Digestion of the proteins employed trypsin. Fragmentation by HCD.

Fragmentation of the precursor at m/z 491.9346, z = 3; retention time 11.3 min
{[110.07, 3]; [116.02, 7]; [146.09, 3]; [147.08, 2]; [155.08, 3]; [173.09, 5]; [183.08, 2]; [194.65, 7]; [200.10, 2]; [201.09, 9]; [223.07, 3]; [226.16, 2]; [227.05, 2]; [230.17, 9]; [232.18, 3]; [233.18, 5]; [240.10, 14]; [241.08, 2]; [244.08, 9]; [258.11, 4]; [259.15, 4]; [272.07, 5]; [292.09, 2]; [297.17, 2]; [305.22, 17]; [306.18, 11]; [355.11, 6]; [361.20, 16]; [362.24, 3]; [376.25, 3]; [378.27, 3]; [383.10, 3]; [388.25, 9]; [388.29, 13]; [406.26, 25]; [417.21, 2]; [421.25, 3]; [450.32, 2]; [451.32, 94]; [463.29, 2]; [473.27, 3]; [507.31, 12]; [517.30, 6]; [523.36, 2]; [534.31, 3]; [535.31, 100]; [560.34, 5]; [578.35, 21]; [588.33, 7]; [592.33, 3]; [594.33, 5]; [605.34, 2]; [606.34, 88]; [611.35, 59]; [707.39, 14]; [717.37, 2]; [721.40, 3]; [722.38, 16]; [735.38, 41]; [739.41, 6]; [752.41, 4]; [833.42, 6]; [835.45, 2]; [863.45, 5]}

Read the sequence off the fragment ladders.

Precursor record: m/z 491.9346 | charge 3+ | neutral mass 1472.782 Da.

With water plus a proton (19.018) as the starting point, the y ladder from the C-terminus reads:
y1 451.32: +432.30 = K(+304.21)
y2 611.35: +160.03 = C(+57.02)
y3 739.41: +128.06 = Q
What remains between the final y ion and the whole peptide (MH+)? 734.38 = residues not identified by this step

b series | from N-terminus | start H+ (1.007):
b1 406.26: +405.25 = T with the terminal +304.21
b2 535.31: +129.05 = E
b3 606.34: +71.03 = A
b4 735.38: +129.04 = E
b5 863.45: +128.07 = Q
Subtracting water and the last b ion from MH+: 592.33 = possibly C(+57.02) + K(+304.21)

The spectrum is assigned to [TMTpro]-TEAEQC[Carbamidomethyl]K[TMTpro], calculated mass 1472.779 Da.

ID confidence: secure, 99%
What each peak is:
173.09 → int EA-CO
183.08 → int EA-H2O
201.09 → int EA
226.16 → y(1) 2+
240.10 → int EQ-H2O
258.11 → int EQ
305.22 → intact tag
306.18 → y(2) 2+
378.27 → a(1)
406.26 → b(1)
451.32 → y(1)
507.31 → a(2)
517.30 → b(2)-H2O
535.31 → b(2)
578.35 → a(3)
588.33 → b(3)-H2O
594.33 → y(2)-NH3
606.34 → b(3)
611.35 → y(2)
707.39 → a(4)
717.37 → b(4)-H2O
721.40 → y(3)-H2O
722.38 → y(3)-NH3
735.38 → b(4)
739.41 → y(3)
835.45 → a(5)
863.45 → b(5)